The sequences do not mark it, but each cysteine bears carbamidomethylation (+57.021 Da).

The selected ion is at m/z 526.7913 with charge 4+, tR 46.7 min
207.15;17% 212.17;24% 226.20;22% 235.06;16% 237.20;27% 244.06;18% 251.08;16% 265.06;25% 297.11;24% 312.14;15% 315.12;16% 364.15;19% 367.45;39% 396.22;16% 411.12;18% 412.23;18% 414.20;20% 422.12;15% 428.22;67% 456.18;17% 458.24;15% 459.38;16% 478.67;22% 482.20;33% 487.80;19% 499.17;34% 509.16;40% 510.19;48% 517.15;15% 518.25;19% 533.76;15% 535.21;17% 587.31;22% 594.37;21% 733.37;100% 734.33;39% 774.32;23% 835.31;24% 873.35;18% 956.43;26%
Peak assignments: 367.45 = y6²⁺, 422.12 = y3, 459.38 = y8²⁺, 487.80 = b9²⁺, 518.25 = y4-NH3, 535.21 = y4, 594.37 = b11²⁺, 733.37 = y6, 734.33 = y6 M+1, 774.32 = b7, 873.35 = b8, 956.43 = b9-H2O
Best match: TSLHYGDVTVNALPTIFKK
Conf.: high
Modified residues: none
Monoisotopic mass: 2103.1364 Da
Precursor mass error: -0.2 ppm
Bond coverage: 7 of 18
Protein match: Uncharacterized ATP-dependent helicase YprA (yprA, P50830)
Order taken from the database: T1-D7, V10-N11, A12-L13, P14-T15, F17-K19

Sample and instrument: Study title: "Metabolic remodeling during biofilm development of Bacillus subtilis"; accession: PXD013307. The sample derives from Bacillus subtilis subsp. subtilis NCIB 3610 = ATCC 6051 = DSM 10. Conditions of this sample: strain: NCIB 3610; material: pellicle biofilm cells; time: 32 h. Digestion was done with trypsin. Note that fragmentation was by HCD. Fragment m/z values are accurate only to about 0.5.